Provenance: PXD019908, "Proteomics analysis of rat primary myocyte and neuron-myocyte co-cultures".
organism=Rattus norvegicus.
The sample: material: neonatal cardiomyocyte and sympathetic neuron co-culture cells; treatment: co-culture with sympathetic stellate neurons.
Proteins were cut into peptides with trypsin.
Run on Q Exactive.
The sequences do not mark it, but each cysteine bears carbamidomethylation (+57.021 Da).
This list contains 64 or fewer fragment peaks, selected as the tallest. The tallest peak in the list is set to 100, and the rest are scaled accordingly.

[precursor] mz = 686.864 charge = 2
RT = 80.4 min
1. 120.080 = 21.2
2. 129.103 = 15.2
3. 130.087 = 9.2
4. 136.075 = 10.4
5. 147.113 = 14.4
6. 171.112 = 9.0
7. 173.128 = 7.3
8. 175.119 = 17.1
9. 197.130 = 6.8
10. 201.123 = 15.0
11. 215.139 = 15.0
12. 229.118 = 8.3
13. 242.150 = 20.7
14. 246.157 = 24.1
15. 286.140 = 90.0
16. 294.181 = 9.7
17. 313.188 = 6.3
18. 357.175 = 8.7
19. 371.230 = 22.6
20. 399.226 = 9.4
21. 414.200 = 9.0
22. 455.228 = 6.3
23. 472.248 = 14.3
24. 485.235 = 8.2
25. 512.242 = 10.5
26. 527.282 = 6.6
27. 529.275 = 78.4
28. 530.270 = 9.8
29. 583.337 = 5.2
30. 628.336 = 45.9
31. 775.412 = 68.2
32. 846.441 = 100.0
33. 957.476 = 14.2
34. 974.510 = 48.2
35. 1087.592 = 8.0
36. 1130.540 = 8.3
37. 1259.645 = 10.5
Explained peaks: y1 175.119, y2 246.157, y4 472.248, y5 529.275, y6 628.336, y7 775.412, y8 846.441, y9 974.510, y10 1087.592, y12 1259.645, b2 171.112, b3 286.140, b4 399.226, b5 527.282, y4-NH3 455.228, y5-NH3 512.242, y9-NH3 957.476, a4 371.230, internal DL-CO 201.123, internal DL 229.118, internal LQ 242.150, internal LQA 313.188, internal DLQ 357.175, internal GDLQ 414.200, Imm-F 120.080
What it could be:
- IGDLQAFVGPEAR: 99%
Matched intensity: 85%; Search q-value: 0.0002; From protein: Amino acid transporter heavy chain SLC3A2 (Slc3a2, Q794F9); Protein positions: 120-132; Organism: Rattus norvegicus; Precursor neutral mass: 1371.713 Da